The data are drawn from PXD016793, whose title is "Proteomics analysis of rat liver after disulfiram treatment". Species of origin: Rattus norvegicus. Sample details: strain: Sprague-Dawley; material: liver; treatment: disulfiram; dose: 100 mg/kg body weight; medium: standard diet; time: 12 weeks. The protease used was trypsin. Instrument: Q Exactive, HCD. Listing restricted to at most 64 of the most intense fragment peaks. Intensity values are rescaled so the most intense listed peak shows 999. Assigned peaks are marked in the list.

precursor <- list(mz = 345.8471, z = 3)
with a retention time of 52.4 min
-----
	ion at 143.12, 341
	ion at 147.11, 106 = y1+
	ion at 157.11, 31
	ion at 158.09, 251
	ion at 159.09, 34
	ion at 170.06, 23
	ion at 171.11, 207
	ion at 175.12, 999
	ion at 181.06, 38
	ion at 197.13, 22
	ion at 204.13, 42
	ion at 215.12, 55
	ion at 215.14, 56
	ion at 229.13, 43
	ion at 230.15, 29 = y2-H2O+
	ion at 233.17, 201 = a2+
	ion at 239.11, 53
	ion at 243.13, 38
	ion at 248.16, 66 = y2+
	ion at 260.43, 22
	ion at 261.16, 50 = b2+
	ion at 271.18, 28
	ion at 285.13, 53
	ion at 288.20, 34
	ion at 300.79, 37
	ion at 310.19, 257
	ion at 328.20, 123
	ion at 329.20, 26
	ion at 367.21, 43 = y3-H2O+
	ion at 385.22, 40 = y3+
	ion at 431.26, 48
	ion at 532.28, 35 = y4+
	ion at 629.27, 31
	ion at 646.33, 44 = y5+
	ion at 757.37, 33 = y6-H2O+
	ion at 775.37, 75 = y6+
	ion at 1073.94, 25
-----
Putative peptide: FIENFHTK, firm
Modifications: none
Elemental formula: C49H70N12O13
Theoretical neutral mass: 1034.5185 Da
Bonds covered: 6 of 7
Neutral mass: 1034.519 Da
Order not fixed by the main ion series: F1-I2